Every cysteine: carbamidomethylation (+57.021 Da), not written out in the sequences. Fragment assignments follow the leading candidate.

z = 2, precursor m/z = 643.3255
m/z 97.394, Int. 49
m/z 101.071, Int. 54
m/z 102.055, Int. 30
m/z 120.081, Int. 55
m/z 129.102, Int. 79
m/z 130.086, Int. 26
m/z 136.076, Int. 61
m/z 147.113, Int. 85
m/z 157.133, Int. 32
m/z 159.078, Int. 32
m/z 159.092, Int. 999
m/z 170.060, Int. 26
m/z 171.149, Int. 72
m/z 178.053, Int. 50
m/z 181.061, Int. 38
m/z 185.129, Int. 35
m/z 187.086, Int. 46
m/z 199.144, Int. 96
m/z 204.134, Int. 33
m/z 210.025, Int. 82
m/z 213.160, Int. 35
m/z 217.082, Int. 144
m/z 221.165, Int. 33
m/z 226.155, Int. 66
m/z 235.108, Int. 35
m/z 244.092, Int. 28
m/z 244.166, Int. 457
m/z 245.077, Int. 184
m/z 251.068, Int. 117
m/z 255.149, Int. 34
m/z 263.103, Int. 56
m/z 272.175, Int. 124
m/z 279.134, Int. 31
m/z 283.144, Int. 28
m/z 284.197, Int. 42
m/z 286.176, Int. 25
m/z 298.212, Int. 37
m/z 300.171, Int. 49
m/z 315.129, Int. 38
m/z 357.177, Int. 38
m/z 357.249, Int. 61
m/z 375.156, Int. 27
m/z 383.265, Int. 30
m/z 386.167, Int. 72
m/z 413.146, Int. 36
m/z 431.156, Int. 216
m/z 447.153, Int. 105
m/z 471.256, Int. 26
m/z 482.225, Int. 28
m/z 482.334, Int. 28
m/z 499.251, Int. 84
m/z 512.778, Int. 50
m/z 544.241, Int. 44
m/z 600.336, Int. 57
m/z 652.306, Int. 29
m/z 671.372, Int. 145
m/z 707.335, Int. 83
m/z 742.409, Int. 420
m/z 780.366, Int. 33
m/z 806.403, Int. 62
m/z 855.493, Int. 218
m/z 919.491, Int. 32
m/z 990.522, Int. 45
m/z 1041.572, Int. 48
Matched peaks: 159.092 [imm(W)], 244.166 [y2], 742.409 [y7], 855.493 [y8], 431.156 [b3], 245.077 [b2], 671.372 [y6], 217.082 [a2], 272.175 [internal-WL-CO], 147.113 [y1], 129.102 [y1-H2O], 386.167 [internal-AANE], 226.155 [y2-H2O], 357.249 [y3], 600.336 [y5], 512.778 [y9-NH3++], 300.171 [internal-WL], 1041.572 [y9], 544.241 [b4], 357.177 [internal-NEL], 315.129 [internal-ANE], 413.146 [b3-H2O], 185.129 [internal-LA], 157.133 [internal-LA-CO], 102.055 [imm(E)], 244.092 [internal-NE], 130.086 [y1-NH3]
First choice: DEWLAANELPK, high, 99%
Modifications: none
Molecular formula: C58H88N14O19
Calculated monoisotopic mass: 1284.6350 Da
Precursor mass error: +1.1 ppm
Backbone bonds with an ion: 8 of 10
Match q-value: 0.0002
Taxon: Porites lobata

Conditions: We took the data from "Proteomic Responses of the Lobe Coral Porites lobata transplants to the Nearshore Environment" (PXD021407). The sample was prepared from Porites lobata. Conditions of this sample: material: coral fragment; extract: host S9 post-mitochondrial protein fraction, tryptic digest. The peptides come from proteins digested with trypsin. The mass spectrometer used was Q Exactive, with HCD as the fragmentation method.